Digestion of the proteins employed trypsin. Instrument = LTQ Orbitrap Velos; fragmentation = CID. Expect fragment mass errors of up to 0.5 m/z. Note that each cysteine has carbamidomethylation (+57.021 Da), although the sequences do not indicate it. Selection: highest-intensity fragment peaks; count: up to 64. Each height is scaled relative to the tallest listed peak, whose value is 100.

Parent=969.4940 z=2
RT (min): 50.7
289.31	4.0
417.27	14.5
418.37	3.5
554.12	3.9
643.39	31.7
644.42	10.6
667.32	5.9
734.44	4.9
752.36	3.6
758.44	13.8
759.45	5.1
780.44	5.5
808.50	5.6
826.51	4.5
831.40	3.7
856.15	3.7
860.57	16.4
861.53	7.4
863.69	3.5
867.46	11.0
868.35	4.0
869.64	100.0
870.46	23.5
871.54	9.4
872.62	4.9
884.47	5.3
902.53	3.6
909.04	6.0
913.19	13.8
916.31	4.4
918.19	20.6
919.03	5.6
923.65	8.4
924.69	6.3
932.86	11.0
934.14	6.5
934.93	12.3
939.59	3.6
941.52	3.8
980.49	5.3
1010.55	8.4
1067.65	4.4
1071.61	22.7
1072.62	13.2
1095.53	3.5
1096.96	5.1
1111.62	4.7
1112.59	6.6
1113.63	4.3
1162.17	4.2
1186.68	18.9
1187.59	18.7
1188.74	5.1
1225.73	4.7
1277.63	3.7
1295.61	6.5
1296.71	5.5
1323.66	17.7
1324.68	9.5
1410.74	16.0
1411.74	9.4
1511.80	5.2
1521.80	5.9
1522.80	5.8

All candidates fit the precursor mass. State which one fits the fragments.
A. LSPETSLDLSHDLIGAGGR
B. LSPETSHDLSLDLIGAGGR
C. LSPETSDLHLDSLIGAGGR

Candidate B.

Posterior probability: 99%
Peak annotations: 289.31 y3, 417.27 y5, 643.39 y7, 758.44 y8, 871.54 y9, 1071.61 y11, 1186.68 y12, 1323.66 y13, 1410.74 y14, 1511.80 y15, 869.64 y17^2, 913.19 y18^2, 752.36 b7, 867.46 b8, 980.49 b9, 1067.65 b10, 1295.61 b12, 1521.80 b14, 941.52 y10-NH3, 860.57 y17-H2O^2, 734.44 b7-H2O, 1277.63 b12-H2O, 418.37 y5 13C, 644.42 y7 13C, 759.45 y8 13C, 868.35 b8 13C, 872.62 y9 13C, 1072.62 y11 13C, 1296.71 b12 13C, 1324.68 y13 13C, 1411.74 y14 13C, 1522.80 b14 13C